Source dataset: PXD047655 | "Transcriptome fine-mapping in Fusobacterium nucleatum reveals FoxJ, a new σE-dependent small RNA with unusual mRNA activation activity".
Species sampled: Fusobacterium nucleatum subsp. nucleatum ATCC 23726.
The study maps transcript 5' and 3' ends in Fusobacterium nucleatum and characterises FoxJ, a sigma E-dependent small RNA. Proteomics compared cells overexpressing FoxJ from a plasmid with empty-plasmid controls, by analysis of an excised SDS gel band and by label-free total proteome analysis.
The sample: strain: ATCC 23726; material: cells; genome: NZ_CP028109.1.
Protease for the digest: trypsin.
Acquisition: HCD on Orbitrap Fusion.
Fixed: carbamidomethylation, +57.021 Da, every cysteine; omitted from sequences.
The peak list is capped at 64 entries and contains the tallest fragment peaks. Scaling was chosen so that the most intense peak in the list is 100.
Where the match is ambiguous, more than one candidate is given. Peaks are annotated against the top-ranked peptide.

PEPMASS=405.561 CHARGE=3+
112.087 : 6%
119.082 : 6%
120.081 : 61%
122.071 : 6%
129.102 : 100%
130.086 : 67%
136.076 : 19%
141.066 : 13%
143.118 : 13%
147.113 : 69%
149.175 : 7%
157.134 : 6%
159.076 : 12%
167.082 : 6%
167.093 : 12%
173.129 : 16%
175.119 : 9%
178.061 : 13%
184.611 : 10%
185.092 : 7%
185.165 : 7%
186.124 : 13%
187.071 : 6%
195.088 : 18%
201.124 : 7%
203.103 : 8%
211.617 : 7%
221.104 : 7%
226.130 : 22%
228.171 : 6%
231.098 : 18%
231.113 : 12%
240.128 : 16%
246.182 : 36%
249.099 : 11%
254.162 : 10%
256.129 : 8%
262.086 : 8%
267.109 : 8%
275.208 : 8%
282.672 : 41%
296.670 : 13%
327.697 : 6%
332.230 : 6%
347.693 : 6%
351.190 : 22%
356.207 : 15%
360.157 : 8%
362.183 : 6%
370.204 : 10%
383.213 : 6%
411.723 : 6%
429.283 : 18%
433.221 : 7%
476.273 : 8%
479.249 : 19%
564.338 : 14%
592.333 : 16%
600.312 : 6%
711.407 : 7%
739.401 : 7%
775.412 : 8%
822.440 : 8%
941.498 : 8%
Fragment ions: 112.087 (immonium R-NH3), 120.081 (immonium F), 129.102 (y1-H2O), 130.086 (y1-NH3), 147.113 (y1), 167.093 (a2), 195.088 (b2), 203.103 (internal TE-CO), 228.171 (y2-H2O), 231.098 (internal TE), 240.128 (b4(2+)), 246.182 (y2), 296.670 (b5(2+)), 351.190 (b3), 370.204 (b6(2+)), 411.723 (b7-H2O(2+)), 476.273 (y4), 479.249 (b4), 564.338 (a5), 592.333 (b5), 711.407 (a6), 739.401 (b6), 822.440 (b7-H2O)
Peptide: GHRQLFTEVK (confidence 99%)
Modified residues: none; Elemental formula: C54H87N17O15; Calculated monoisotopic mass: 1213.6568 Da; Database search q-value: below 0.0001; Protein: Large ribosomal subunit protein bL21 (rplU, Q8REI5); Residues: 89-98; Protein's organism: Fusobacterium nucleatum; Neutral mass: 1213.661 Da